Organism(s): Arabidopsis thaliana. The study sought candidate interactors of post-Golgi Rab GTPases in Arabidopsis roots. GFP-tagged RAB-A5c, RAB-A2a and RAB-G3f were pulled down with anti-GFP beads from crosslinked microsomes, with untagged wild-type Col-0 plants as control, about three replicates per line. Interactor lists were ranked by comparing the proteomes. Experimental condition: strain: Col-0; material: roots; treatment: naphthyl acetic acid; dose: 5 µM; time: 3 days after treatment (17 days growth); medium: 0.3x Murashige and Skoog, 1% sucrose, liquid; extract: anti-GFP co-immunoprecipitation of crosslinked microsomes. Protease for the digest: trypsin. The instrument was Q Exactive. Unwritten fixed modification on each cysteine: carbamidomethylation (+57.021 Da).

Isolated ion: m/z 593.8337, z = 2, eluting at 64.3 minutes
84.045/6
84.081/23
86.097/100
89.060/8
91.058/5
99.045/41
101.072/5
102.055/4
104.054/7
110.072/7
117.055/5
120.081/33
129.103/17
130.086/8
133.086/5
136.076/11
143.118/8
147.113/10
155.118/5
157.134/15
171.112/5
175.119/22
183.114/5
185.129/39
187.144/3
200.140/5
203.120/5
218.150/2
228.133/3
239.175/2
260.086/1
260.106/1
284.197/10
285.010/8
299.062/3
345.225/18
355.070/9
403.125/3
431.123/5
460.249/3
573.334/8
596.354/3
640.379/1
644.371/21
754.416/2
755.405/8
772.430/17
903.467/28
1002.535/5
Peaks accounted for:
mz,ion
84.045,imm(Q-17)
86.097,imm(L/I)
101.072,imm(Q)
104.054,imm(M)
143.118,int(AV-28)
157.134,a2
171.112,int(AV)
175.119,y1
185.129,b2
260.106,int(MQ)
284.197,b3
345.225,y3
460.249,y4
573.334,y5
644.371,y6
754.416,y7-18
755.405,y7-17
772.430,y7
903.467,y8
1002.535,y9
Hits:
  LAVMQALDVAR [high, 99%]
Elemental formula: C51H91N15O15S | Theoretical neutral mass: 1185.6540 Da | Backbone bonds with an ion: 8 of 10 | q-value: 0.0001 | Residues whose order the peaks leave open: L1-A2, V9-A10